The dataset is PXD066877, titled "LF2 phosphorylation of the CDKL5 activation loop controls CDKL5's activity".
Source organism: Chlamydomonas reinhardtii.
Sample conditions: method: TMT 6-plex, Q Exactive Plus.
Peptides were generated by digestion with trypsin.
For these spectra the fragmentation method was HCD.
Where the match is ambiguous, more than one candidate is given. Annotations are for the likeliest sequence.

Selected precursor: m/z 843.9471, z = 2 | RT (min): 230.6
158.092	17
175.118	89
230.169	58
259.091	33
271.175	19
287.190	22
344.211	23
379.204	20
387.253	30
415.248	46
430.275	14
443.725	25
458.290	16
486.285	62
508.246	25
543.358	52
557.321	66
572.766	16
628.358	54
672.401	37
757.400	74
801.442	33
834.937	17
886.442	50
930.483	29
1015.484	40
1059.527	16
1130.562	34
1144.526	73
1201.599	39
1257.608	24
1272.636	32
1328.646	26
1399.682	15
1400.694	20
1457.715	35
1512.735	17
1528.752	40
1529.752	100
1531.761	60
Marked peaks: y1-NH3 = 158.092; y1 = 175.118; whole tag = 230.169; int. EE = 259.091; y2-NH3 = 271.175; b1 = 287.190; b2 = 344.211; a3 = 387.253; b3 = 415.248; y4 = 430.275; a4 = 458.290; b4 = 486.285; y5 = 543.358; b5 = 557.321; b6 = 628.358; y6 = 672.401; b7 = 757.400; y7 = 801.442; p-H2O++ = 834.937; b8 = 886.442; y8 = 930.483; b9 = 1015.484; y9 = 1059.527; y10 = 1130.562; b10 = 1144.526; y11 = 1201.599; b11 = 1257.608; y12 = 1272.636; b12 = 1328.646; b13 = 1399.682; y14 = 1400.694
Ranking:
* [+229.1629]-GGAAAAEEEELAALR, very high, 99%
Modified residues: a TMT 6/10/11-plex tag on the N-terminus
Mass error: +0.6 ppm
Backbone bonds with an ion: 14 of 14
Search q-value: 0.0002
Source protein: Uncharacterized protein (CHLRE_03g201200v5, A0A2K3DZF1)
Residues: 367-381
Organism: Chlamydomonas reinhardtii